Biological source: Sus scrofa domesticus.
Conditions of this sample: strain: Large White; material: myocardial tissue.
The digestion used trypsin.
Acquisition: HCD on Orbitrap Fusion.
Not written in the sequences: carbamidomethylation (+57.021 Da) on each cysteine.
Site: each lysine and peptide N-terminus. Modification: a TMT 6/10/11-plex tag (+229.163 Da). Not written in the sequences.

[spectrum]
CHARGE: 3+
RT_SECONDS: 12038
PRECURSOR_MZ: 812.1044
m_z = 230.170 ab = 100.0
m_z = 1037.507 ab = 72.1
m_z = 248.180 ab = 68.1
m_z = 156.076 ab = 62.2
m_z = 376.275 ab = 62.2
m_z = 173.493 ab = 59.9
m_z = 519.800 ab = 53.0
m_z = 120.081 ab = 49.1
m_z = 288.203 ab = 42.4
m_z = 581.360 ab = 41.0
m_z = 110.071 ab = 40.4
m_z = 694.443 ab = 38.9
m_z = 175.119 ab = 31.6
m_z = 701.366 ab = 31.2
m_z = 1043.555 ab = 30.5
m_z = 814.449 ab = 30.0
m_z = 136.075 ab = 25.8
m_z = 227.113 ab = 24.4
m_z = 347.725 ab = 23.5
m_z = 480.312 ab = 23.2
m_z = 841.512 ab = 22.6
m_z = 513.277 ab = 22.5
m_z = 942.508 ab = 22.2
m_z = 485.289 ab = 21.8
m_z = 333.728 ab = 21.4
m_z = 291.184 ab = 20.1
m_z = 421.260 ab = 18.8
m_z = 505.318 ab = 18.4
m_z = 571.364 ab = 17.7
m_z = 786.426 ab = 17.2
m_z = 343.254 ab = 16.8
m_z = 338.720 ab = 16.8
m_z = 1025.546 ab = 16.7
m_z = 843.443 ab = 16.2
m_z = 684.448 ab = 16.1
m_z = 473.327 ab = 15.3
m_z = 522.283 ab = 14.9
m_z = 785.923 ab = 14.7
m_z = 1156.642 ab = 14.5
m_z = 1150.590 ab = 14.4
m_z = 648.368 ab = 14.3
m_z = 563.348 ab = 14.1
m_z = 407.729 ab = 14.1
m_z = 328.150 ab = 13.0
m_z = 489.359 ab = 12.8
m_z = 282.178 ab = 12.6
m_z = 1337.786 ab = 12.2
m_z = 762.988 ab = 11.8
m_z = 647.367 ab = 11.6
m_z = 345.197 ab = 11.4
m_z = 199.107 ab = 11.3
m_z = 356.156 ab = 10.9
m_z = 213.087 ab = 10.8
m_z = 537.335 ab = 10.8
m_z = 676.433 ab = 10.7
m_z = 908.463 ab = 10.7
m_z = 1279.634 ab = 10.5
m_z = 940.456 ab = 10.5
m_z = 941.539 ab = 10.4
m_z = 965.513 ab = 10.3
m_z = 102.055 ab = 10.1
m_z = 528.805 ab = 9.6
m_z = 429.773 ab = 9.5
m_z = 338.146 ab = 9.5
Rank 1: LHTIFQSVELPETYQMLR (very strong, 99%)
Mods: only the fixed ones | Molecular formula: C108[13C]4H177N26[15N]O31S | Explained intensity: 50% | Bonds covered: 13 of 17 | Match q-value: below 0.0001
Identified fragments: 175.119 y1+, 288.203 y2+, 940.456 y7+, 1037.507 y8+, 1150.590 y9+, 1279.634 y10+, 343.254 b1+, 480.312 b2+, 581.360 b3+, 291.184 b3++, 694.443 b4+, 347.725 b4++, 841.512 b5+, 421.260 b5++, 485.289 b6++, 528.805 b7++, 563.348 b3-H2O+, 282.178 b3-H2O++, 676.433 b4-H2O+, 338.720 b4-H2O++, 519.800 b7-H2O++, 328.150 int(PET), 102.055 imm(E), 110.071 imm(H), 120.081 imm(F), 136.075 imm(Y), 230.170 cleaved tag